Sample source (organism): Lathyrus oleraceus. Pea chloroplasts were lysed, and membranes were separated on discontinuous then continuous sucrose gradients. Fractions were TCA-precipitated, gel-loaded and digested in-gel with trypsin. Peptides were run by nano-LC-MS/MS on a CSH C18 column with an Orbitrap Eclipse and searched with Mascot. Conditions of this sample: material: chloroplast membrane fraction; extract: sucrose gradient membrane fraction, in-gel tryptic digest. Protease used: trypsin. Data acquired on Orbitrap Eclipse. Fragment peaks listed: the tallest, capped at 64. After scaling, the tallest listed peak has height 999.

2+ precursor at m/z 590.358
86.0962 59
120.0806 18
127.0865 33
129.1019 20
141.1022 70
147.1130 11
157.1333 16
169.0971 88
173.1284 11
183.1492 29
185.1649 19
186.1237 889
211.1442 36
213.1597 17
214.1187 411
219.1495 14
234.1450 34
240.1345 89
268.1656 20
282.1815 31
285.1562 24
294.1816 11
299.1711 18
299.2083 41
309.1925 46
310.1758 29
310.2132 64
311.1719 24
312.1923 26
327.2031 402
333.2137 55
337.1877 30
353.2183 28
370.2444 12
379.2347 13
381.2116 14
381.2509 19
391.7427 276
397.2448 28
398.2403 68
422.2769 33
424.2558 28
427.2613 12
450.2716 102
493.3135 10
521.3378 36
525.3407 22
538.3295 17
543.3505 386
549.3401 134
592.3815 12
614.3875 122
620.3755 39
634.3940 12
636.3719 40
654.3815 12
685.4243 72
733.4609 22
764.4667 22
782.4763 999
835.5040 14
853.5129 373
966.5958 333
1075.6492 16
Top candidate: NVLAPAAPIVSK (confidence 0.99)
Elemental formula: C54H94N14O15 | Matched intensity: 92% | Cleavages seen: 9 of 11 | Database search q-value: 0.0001 | Precursor neutral mass: 1178.701 Da
Annotated peaks: 86.0962 (imm. L/I), 129.1019 (y1-H2O), 141.1022 (internal-AP-CO), 147.1130 (y1), 169.0971 (internal-AP), 183.1492 (internal-PI-CO), 185.1649 (internal-VL-CO), 186.1237 (a2), 211.1442 (internal-PI), 213.1597 (internal-VL), 214.1187 (b2), 234.1450 (y2), 240.1345 (internal-APA), 282.1815 (internal-LAP), 299.2083 (a3), 309.1925 (b3-H2O), 310.1758 (b3-NH3), 310.2132 (internal-PIV), 311.1719 (internal-APAA), 327.2031 (b3), 333.2137 (y3), 337.1877 (internal-PAAP), 353.2183 (internal-LAPA), 370.2444 (a4), 381.2116 (b4-NH3), 381.2509 (internal-VLAP), 391.7427 (y8++), 397.2448 (internal-PIVS), 398.2403 (b4), 427.2613 (y9++), 450.2716 (internal-PAAPI), 525.3407 (y5-H2O), 543.3505 (y5), 549.3401 (internal-PAAPIV), 614.3875 (y6), 685.4243 (y7), 764.4667 (y8-H2O), 782.4763 (y8), 835.5040 (y9-H2O), 853.5129 (y9), 966.5958 (y10)